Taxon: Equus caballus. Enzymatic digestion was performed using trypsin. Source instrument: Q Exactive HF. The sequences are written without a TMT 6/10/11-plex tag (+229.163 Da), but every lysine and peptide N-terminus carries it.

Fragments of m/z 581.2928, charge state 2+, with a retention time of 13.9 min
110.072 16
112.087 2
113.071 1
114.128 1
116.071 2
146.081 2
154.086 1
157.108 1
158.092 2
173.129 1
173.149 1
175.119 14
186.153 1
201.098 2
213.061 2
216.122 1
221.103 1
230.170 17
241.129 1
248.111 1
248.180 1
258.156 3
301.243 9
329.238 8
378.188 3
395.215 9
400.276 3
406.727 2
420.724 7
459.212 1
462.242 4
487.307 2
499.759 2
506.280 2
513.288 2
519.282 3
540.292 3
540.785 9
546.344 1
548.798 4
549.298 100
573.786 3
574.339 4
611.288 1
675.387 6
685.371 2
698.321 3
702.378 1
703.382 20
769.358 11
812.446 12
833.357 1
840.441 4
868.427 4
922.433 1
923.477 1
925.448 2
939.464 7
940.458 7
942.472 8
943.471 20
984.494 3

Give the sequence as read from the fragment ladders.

The precursor appears at m/z 581.2928 with charge 2+; its neutral mass is 1160.571 Da.

From the C-terminus, the y series, with water plus one proton (19.018) as its origin:
y1 175.119: +156.101 = R
y3 459.212: +284.093 = perhaps H + M(+15.99) (order unknown)
y(n) 833.357: +374.145 = unidentified residues
MH+ minus the last y ion: 328.22 = V with the terminal +229.16

Reading the b ions from the N-terminus, with a proton (1.007) as the start:
b1 329.238: +328.231 = V with the terminal +229.16
b2 400.276: +71.038 = A
b3 487.307: +87.031 = S
b4 574.339: +87.032 = S
b5 703.382: +129.043 = E
b6 840.441: +137.059 = H
The gap from the last b ion to the whole peptide (MH+, less water) is 303.13, which corresponds to perhaps M(+15.99) + R (order unknown)

Given the precursor mass, the b ion at 840.441 and the y ion at 175.119 break bonds that are 147.03 apart: M(+15.99)

The peptide VASSEHM[Oxidation]R is the match, with a theoretical mass of 1160.581 Da.

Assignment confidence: 0.99
What each peak is:
110.072	H immonium
112.087	R-NH3 immonium
157.108	y1-H2O
158.092	y1-NH3
175.119	y1
230.170	intact tag
258.156	y2-CH4SO
301.243	a1
329.238	b1
395.215	y3-CH4SO
400.276	b2
420.724	b6^2+
459.212	y3
487.307	b3
546.344	a4
549.298	p-CH4SO^2+
574.339	b4
611.288	y5-CH4SO
675.387	a5
685.371	b5-H2O
698.321	y6-CH4SO
703.382	b5
769.358	y7-CH4SO
812.446	a6
833.357	y7
840.441	b6
923.477	b7-CH4SO